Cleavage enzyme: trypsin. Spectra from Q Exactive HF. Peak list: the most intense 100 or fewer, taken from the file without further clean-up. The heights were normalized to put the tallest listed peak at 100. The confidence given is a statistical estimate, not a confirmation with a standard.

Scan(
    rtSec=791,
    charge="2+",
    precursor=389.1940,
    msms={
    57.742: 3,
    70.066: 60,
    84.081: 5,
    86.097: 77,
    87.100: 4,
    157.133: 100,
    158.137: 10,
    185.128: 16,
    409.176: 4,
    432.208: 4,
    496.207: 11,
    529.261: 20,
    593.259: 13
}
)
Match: AIPSM(+15.99)DK, probability 98%
Theoretical neutral mass: 776.3738 Da
Precursor error: -0.5 ppm
Explained intensity: 99%
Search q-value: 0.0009
Neutral mass: 776.373 Da
Order taken from the database: A1-I2, M5-K7
Assigned peaks: 70.066 (immonium P), 84.081 (immonium K-NH3), 86.097 (immonium L/I), 87.100 (immonium L/I M+1), 157.133 (a2+), 158.137 (a2+ M+1), 185.128 (b2+), 409.176 (y3+), 432.208 (y4-CH4SO+), 496.207 (y4+), 529.261 (y5-CH4SO+), 593.259 (y5+)